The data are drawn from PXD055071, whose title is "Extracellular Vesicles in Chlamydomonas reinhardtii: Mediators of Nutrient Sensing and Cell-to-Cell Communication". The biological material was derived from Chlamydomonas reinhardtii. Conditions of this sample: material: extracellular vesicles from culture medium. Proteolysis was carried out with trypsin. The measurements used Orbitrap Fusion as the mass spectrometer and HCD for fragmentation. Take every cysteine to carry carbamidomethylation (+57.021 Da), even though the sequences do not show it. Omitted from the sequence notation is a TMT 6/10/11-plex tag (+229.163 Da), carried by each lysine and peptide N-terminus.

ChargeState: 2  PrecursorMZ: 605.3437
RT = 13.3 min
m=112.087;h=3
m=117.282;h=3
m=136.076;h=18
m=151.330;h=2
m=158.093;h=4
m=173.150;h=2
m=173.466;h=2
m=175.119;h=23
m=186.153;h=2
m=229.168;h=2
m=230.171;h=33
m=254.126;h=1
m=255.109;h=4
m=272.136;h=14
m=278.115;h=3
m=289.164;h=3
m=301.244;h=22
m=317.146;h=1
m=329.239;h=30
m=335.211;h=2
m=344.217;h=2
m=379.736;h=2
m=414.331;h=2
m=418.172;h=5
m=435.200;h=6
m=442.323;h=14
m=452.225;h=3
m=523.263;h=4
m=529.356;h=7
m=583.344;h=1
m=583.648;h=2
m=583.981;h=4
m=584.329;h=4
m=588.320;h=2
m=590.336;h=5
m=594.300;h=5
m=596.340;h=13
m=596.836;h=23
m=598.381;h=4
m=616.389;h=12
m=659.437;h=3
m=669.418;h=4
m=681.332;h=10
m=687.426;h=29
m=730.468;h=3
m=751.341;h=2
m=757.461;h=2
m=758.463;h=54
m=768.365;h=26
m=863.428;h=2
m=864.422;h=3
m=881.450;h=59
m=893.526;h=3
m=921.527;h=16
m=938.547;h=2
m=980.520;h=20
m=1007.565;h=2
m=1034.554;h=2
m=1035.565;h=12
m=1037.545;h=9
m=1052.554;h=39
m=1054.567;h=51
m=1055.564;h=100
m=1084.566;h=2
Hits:
1) VLSSAAYNR (0.99)
Molecular formula: C50[13C]4H89N14[15N]O16
Error: +1.0 ppm
Explained intensity: 63%
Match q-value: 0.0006
Protein: Uncharacterized protein (CHLRE_09g405100v5, A8J1Q4)
Position in protein: 35-43
Species: Chlamydomonas reinhardtii
Measured neutral mass: 1208.673 Da
Order not fixed by the main ion series: none
Explained peaks: {"881.450": "y8", "758.463": "b6", "230.171": "whole tag", "329.239": "b1", "687.426": "b5", "768.365": "y7", "596.836": "parent-NH3^2", "175.119": "y1", "301.244": "a1", "136.076": "Imm-Y", "921.527": "b7", "442.323": "b2", "272.136": "y2-NH3", "596.340": "parent-H2O^2", "616.389": "b4", "1035.565": "b8", "681.332": "y6", "529.356": "b3", "435.200": "y3-NH3", "594.300": "y5", "598.381": "b4-H2O", "158.093": "y1-NH3", "669.418": "b5-H2O", "523.263": "y4", "112.087": "Imm-R-NH3", "289.164": "y2", "864.422": "y8-NH3", "893.526": "a7", "730.468": "a6", "452.225": "y3", "278.115": "int(YN)", "751.341": "y7-NH3", "414.331": "a2", "317.146": "int(SSAA)"}